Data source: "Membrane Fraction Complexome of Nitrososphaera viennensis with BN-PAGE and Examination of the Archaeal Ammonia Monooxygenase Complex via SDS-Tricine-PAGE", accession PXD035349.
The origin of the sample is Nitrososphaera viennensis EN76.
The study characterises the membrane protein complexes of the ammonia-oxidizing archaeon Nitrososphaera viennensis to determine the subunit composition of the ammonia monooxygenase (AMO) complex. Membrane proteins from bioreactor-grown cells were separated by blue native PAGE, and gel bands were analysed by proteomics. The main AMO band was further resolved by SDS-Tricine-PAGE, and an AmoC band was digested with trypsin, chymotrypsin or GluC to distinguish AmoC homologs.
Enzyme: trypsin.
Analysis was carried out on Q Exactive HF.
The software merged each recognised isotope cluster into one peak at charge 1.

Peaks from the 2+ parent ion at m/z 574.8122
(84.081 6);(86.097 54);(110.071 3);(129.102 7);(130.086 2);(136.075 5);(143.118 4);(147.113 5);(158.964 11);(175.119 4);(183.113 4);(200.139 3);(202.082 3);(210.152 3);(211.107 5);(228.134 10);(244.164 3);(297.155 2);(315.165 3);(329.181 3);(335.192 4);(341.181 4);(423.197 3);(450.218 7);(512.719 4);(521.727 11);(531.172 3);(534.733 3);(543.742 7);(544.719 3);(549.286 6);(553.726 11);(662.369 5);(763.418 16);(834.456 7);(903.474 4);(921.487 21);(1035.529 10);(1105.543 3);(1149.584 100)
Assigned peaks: imm. K-NH3 (84.081), imm. L/I (86.097), y1-H2O (129.102), y1-NH3 (130.086), y1 (147.113), a2 (200.139), int. NS (202.082), b2-NH3 (211.107), b2 (228.134), b3-H2O (297.155), b3 (315.165), y3 (335.192), y4 (450.218), y5 (549.286), y6 (662.369), y7 (763.418), y8 (834.456), y9-H2O (903.474), y9 (921.487), y10 (1035.529)
Proposed peptide: INSATLVDSTK
Confidence: 99%
Mods: none; Calculated mass: 1147.6085 Da; Error: +1.2 ppm; Backbone bonds with an ion: 9 of 10; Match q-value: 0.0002; Source protein: Uncharacterized protein (NVIE_1898, A0A060HSG7); Protein's organism: Nitrososphaera viennensis; Neutral mass: 1147.610 Da